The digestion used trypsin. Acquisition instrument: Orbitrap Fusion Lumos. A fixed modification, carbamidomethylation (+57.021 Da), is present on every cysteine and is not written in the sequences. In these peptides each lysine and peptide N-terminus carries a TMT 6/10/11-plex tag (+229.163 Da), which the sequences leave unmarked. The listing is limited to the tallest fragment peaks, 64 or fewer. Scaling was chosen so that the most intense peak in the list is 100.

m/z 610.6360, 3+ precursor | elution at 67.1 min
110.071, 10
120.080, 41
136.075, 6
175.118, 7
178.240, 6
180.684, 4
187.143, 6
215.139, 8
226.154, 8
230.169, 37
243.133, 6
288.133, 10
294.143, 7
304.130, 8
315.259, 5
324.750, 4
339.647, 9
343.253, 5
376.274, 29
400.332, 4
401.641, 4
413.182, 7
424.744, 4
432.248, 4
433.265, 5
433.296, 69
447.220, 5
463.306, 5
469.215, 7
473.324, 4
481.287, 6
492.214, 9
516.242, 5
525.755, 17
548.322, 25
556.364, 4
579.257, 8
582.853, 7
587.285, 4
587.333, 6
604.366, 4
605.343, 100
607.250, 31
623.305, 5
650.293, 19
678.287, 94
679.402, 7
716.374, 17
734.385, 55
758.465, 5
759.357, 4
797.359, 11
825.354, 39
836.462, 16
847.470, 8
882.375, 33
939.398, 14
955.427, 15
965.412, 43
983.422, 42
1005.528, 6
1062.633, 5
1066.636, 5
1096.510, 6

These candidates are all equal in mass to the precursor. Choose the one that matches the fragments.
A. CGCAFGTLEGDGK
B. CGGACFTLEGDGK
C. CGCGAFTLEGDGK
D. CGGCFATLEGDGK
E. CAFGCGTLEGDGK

Answer A: CGCAFGTLEGDGK. The counts of b and y ions that match are 14 for A, 10 for B, 11 for C, 10 for D and 11 for E.

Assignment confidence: 0.99
Peaks accounted for:
m/z 120.080: imm. F
m/z 187.143: internal TL-CO
m/z 215.139: internal TL
m/z 230.169: whole tag
m/z 243.133: internal LE
m/z 376.274: y1
m/z 433.296: y2
m/z 447.220: b2
m/z 548.322: y3
m/z 579.257: a3
m/z 587.333: y4-H2O
m/z 605.343: y4
m/z 607.250: b3
m/z 650.293: a4
m/z 678.287: b4
m/z 716.374: y5-H2O
m/z 734.385: y5
m/z 797.359: a5
m/z 825.354: b5
m/z 847.470: y6
m/z 882.375: b6
m/z 955.427: a7
m/z 965.412: b7-H2O
m/z 983.422: b7
m/z 1005.528: y8
m/z 1096.510: b8